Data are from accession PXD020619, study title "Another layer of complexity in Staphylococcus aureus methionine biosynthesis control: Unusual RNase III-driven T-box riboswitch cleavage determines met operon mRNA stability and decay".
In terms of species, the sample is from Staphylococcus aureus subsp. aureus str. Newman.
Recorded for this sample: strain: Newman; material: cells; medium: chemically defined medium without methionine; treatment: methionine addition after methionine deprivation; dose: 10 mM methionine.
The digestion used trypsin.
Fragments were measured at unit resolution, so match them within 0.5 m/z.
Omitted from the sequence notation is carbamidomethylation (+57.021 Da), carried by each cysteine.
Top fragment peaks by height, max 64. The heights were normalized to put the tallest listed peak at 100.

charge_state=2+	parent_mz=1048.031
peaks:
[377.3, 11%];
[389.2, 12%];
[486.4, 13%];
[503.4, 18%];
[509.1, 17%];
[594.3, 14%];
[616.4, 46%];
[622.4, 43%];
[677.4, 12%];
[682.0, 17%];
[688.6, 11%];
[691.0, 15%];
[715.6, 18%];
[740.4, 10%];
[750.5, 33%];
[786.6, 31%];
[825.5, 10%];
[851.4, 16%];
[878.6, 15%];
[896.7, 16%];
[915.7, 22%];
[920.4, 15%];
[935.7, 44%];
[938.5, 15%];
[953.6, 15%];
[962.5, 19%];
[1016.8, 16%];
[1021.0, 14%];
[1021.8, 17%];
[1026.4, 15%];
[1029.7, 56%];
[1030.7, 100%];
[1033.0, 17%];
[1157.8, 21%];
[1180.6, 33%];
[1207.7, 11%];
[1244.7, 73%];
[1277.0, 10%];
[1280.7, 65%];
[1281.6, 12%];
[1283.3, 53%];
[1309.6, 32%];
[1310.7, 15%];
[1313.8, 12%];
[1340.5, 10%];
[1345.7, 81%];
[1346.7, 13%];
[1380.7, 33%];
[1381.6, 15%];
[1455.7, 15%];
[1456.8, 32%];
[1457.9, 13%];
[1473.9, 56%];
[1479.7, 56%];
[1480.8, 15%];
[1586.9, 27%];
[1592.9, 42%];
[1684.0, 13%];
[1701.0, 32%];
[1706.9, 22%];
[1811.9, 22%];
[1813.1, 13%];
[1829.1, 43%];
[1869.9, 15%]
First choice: HEQNIQTSIEEAVLNYAK(+8) - 99%
PTMs: a heavy SILAC label on K18 | Formula: C84[13C]6H143N23[15N]2O32 | Intensity explained: 66% | Backbone bonds with an ion: 14 of 17 | Protein match: Orotidine 5'-phosphate decarboxylase (pyrF, A6QGA5) | Position in protein: 126-143 | Organism: Staphylococcus aureus | Neutral mass: 2094.047 Da
Peak annotations: 377.3 b3-H2O; 389.2 y3; 486.4 y4-NH3; 503.4 y4; 594.3 a5; 616.4 y5; 622.4 b5; 691.0 b12 2+; 715.6 y6; 740.4 b13 2+; 750.5 b6; 786.6 y7; 851.4 b7; 915.7 y8; 920.4 b8-H2O; 935.7 b16 2+; 938.5 b8; 1157.8 y10; 1180.6 b10; 1244.7 y11; 1309.6 b11; 1310.7 b11 13C; 1345.7 y12; 1346.7 y12 13C; 1380.7 b12; 1381.6 b12 13C; 1456.8 y13-NH3; 1457.9 y13-NH3 13C; 1473.9 y13; 1479.7 b13; 1480.8 b13 13C; 1586.9 y14; 1592.9 b14; 1684.0 y15-NH3; 1701.0 y15; 1706.9 b15; 1811.9 y16-NH3; 1813.1 y16-NH3 13C; 1829.1 y16; 1869.9 b16